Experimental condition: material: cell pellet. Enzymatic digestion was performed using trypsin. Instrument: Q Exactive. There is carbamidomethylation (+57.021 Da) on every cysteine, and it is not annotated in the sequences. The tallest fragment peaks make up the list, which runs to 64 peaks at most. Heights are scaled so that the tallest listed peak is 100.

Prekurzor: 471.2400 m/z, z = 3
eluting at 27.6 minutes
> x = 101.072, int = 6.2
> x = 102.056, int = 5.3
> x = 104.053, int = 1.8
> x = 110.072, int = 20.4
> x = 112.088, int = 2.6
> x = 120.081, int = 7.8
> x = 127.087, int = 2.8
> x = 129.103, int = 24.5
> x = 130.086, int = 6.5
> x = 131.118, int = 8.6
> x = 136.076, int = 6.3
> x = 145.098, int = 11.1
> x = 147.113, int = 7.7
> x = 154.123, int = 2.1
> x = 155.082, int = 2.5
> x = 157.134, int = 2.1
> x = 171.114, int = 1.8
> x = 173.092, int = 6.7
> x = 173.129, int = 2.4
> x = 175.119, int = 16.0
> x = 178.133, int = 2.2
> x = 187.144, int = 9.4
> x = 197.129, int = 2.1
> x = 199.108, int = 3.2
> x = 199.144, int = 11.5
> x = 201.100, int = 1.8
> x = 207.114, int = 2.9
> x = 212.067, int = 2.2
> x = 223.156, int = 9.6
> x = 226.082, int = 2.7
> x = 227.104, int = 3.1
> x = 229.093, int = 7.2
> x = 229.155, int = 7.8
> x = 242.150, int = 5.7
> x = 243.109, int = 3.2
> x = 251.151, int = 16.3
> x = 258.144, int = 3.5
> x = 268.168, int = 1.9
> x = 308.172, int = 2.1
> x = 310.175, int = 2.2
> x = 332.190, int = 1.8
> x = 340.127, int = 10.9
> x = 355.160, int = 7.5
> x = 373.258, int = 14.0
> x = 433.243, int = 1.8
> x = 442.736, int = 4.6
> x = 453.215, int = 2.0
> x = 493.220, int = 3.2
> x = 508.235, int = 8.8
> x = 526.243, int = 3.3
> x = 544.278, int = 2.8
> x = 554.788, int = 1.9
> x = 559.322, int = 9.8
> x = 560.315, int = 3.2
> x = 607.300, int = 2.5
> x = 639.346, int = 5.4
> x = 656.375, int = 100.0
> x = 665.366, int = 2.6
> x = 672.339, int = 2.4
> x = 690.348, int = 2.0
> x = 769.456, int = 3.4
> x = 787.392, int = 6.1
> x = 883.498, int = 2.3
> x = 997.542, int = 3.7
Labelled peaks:
- y1+, 147.113
- y4+, 433.243
- y6+, 690.348
- y7+, 787.392
- b2+, 251.151
- b3+, 308.172
- b5+, 526.243
- y1-H2O+, 129.103
- y1-NH3+, 130.086
- y2-NH3+, 258.144
- y5-NH3+, 544.278
- y6-H2O+, 672.339
- b5-H2O+, 508.235
- b6-H2O+, 607.300
- a2+, 223.156
- PEQ internal, 355.160
- immonium Q, 101.072
- immonium E, 102.056
- immonium M, 104.053
- immonium H, 110.072
Shortlist:
#1 HLGMSVPEQSAQK (99%)
Monoisotopic mass: 1410.6925 Da
Cleavages seen: 7 of 12
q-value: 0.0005
Protein match: Holliday junction branch migration complex subunit RuvB (ruvB, A0A0B7GUQ9)
Residues: 327-339
Measured neutral mass: 1410.698 Da
Residues the ladder does not order: H1-L2, M4-S5, E8-Q9, S10-Q12